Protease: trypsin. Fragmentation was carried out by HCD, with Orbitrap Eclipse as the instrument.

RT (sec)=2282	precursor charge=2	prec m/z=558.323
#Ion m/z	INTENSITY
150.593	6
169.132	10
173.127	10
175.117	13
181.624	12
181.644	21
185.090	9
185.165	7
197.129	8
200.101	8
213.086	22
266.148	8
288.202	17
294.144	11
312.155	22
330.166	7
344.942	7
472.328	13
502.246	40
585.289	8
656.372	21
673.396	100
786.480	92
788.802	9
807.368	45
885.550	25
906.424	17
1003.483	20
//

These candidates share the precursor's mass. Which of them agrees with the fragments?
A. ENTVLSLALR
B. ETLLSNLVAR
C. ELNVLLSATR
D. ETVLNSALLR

The answer is D. Matching b and y ions: 3 for A, 2 for B, 1 for C and 7 for D.

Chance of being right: 0.99
Fragment annotation:
175.117 y1+
288.202 y2+
472.328 y4+
673.396 y6+
786.480 y7+
885.550 y8+
330.166 b3+
656.372 y6-NH3+
213.086 b2-H2O+
312.155 b3-H2O+